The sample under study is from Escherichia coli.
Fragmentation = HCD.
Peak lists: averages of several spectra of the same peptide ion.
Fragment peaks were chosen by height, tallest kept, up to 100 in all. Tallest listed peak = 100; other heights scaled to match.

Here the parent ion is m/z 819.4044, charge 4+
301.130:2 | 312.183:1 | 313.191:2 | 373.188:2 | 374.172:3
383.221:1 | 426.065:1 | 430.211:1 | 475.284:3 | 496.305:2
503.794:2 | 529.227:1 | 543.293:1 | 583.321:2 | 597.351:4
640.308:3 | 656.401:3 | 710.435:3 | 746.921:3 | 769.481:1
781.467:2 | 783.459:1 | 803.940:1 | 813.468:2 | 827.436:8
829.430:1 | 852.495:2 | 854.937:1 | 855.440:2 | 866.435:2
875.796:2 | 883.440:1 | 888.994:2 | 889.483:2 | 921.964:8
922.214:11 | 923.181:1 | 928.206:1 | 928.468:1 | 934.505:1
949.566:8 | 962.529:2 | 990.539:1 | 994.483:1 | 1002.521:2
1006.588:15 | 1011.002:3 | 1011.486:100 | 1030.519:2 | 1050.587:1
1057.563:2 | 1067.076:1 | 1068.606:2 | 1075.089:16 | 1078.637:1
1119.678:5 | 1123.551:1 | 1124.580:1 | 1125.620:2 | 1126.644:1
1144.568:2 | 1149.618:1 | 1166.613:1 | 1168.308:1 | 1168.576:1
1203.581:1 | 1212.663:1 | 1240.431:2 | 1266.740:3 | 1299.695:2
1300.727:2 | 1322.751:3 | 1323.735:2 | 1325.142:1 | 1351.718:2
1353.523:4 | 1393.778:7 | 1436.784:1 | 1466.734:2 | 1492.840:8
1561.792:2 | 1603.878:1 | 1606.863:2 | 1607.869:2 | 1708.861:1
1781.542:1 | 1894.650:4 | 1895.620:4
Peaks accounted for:
312.183,y2
383.221,y3
496.305,y4
597.351,y5
710.435,y6
781.467,y7
852.495,y8
949.566,y9
475.284,y9²⁺
1006.588,y10
503.794,y10²⁺
1119.678,y11
1266.740,y12
1492.840,y14
746.921,y14²⁺
1606.863,y15
803.940,y15²⁺
888.994,y17²⁺
962.529,y18²⁺
1075.089,y20²⁺
373.188,internal PQF
374.172,internal PEF
430.211,internal PQFG
543.293,internal PQFGL
889.483,y17²⁺+i
1607.869,y15+i
Likeliest peptide: INC[Carbamidomethyl]GLC[Carbamidomethyl]YAACPQFGLNPEFIGPAAITLAHR, firm
Modifications: carbamidomethylation on C3 and carbamidomethylation on C6
Formula: C146H224N40O40S3
Theoretical neutral mass: 3273.5886 Da
Explained intensity: 29%
Protein's organism: Escherichia coli